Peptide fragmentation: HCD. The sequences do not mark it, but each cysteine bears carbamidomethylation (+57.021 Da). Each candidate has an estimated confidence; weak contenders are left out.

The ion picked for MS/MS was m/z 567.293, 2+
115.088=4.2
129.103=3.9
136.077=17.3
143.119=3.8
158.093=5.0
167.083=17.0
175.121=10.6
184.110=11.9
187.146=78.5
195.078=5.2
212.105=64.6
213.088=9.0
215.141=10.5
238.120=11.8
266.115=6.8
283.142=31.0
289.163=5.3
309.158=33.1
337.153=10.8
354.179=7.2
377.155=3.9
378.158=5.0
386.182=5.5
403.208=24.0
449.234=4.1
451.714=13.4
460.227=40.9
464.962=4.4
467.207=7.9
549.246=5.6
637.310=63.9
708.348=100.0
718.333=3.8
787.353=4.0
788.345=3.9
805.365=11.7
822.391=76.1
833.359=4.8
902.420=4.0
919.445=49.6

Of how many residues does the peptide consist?
Residue count: 10.

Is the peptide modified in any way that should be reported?
No, none to report.

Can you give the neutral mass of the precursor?
That works out to 1132.571 Da: (m/z − 1.00728) × 2.

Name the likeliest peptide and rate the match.
TLPNAAYNNR, 0.99

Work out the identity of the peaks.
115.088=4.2 none
129.103=3.9 none
136.077=17.3 Imm-Y
143.119=3.8 none
158.093=5.0 y1-NH3
167.083=17.0 none
175.121=10.6 y1
184.110=11.9 int. PN-CO
187.146=78.5 a2
195.078=5.2 none
212.105=64.6 int. PN
213.088=9.0 none
215.141=10.5 b2
238.120=11.8 none
266.115=6.8 none
283.142=31.0 int. PNA
289.163=5.3 y2
309.158=33.1 none
337.153=10.8 none
354.179=7.2 int. PNAA
377.155=3.9 none
378.158=5.0 none
386.182=5.5 y3-NH3
403.208=24.0 y3
449.234=4.1 none
451.714=13.4 y8-NH3++
460.227=40.9 y8++
464.962=4.4 none
467.207=7.9 none
549.246=5.6 y4-NH3
637.310=63.9 y5
708.348=100.0 y6
718.333=3.8 none
787.353=4.0 none
788.345=3.9 none
805.365=11.7 y7-NH3
822.391=76.1 y7
833.359=4.8 none
902.420=4.0 y8-NH3
919.445=49.6 y8

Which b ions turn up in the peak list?
b2.

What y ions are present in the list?
y1, y2, y3, y5, y6, y7 and y8.

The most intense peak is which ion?
You are looking at y6 at m/z 708.348, which corresponds to the last 6 residues (AAYNNR), charge 1+.